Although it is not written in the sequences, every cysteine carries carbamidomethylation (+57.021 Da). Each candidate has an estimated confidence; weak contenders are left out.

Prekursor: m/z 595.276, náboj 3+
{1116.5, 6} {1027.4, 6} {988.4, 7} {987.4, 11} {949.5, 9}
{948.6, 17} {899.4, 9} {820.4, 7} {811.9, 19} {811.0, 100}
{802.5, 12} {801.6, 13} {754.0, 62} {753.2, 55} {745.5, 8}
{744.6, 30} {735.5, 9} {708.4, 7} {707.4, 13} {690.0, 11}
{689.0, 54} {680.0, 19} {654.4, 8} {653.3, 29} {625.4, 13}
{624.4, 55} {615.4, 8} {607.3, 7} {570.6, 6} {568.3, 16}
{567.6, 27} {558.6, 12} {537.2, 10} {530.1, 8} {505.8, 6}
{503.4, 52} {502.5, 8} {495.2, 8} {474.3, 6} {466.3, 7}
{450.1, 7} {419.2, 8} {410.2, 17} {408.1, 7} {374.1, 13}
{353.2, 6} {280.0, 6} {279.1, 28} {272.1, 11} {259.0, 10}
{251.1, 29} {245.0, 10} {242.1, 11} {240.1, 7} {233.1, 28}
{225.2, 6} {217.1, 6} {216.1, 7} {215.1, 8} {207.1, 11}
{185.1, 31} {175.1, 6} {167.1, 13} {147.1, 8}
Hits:
1. YDEELEGER(+10)PHSFR(+10) [high]
Formula: C64[13C]12H110N14[15N]8O27 | Protein match: U4/U6.U5 tri-snRNP-associated protein 1 (SART1, O43290) | Protein positions: 337-350 | Protein's organism: Homo sapiens | Measured neutral mass: 1782.806 Da
Explained peaks:
- y13 2+, 811.0
- y10 2+, 624.4
- y12 2+, 753.2
- y11 2+, 689.0
- y8 2+, 503.4
- y1, 185.1
- y12-H2O 2+, 744.6
- a2, 251.1
- y5, 653.3
- b2, 279.1
- y9 2+, 567.6
- y11-H2O 2+, 680.0
- y7, 948.6
- y1-H2O or y2 2+, 167.1
- b4, 537.2
- y7 M+1, 949.5
- y5 M+1, 654.4
- y3, 419.2
- b3, 408.1
- b8-H2O 2+, 474.3
- y9-H2O, 1116.5

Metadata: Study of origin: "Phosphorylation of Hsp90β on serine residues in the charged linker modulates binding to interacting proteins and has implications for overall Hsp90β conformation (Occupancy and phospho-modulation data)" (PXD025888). Species sampled: Homo sapiens. Acquired on Orbitrap Fusion. Fragment masses are of low resolution, good to about 0.5 m/z.